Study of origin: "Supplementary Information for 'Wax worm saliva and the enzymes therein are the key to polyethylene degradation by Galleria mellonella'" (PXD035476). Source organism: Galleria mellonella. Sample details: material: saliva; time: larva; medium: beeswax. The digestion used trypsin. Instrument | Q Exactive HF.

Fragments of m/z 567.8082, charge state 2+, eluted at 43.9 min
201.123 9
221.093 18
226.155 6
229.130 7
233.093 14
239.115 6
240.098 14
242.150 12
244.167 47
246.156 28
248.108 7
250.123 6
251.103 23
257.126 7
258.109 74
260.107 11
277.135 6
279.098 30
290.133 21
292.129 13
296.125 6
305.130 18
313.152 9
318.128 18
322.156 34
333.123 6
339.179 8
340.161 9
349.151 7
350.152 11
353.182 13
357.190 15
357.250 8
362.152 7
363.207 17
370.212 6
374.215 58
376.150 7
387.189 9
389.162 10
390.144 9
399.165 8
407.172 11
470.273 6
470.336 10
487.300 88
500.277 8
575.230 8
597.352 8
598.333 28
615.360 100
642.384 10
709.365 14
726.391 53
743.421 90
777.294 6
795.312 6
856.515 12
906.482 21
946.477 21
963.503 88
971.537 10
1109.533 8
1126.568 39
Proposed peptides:
1. YDITGN[Deamidated]LLPK [98%]
Chemical formula: C52H83N11O17; Monoisotopic mass: 1133.5968 Da; Cleavages seen: 7 of 9; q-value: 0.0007; Protein match: Apolipophorin isoform X1 (LOC113521068, A0A6J1X726); Protein positions: 1635-1644; Taxon: Galleria mellonella; Measured neutral mass: 1133.602 Da
Matched peaks:
y7+	743.421
y7-NH3+	726.391
y2+	244.167
b2+	279.098
a2+	251.103
y7-H2O++	363.207
y8+	856.515
y6+	642.384
y4+	470.336
y9+	971.537
DITG internal	387.189
y3+	357.250
y2-H2O+	226.155